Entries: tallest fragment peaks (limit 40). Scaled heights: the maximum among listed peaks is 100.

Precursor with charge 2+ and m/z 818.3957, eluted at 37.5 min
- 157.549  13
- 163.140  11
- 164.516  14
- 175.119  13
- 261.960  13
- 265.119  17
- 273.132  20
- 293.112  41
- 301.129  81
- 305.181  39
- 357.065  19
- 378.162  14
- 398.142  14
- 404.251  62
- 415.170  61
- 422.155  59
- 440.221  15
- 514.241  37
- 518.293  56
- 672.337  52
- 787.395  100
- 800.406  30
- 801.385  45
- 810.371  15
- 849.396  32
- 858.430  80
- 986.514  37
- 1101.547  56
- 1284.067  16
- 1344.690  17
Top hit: YEEIDKAPEEKER
Conf.: 99%
Alternatives: nothing close
PTMs: none
Calculated monoisotopic mass: 1634.7788 Da
Precursor error: -1.2 ppm
Share of listed intensity explained: 45%
Organism: Aquifex aeolicus
Order not fixed by the main ion series: Y1-E2, P8-E12
Peaks accounted for: 175.119 y1 | 787.395 y6 | 858.430 y7 | 986.514 y8 | 1101.547 y9 | 672.337 y11++ | 293.112 b2 | 422.155 b3 | 849.396 b7 | 265.119 a2

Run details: The origin of the sample is Aquifex aeolicus. Recorded for this sample: strain: VF5; material: cells; medium: SME mineral medium with thiosulfate under H2/CO2; time: late exponential phase; extract: total protein extract (5% SDS), S-Trap digestion. The enzyme used for digestion was trypsin. Measured on Q Exactive (HCD).